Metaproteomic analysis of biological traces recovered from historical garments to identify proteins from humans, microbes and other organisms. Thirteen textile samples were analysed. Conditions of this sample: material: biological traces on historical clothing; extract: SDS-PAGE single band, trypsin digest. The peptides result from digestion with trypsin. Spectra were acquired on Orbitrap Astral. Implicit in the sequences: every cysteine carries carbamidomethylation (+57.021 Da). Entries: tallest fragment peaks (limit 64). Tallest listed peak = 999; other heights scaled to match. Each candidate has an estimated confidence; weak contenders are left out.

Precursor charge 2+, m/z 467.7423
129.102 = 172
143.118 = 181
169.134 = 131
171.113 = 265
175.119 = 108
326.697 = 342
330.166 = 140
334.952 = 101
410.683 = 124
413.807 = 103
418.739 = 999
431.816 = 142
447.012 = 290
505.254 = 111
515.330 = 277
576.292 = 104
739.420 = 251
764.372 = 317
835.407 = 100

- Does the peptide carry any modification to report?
  No, none to report.

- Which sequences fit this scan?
  VASTAVCAR
Reliability: 99%

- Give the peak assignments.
  a2: 143.12
b2: 171.11
y1: 175.12
y6-H2O²⁺: 330.17
y4: 505.25
y5: 576.29
y7: 764.37
y8: 835.41

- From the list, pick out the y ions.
  y1, y4, y5, y7 and y8.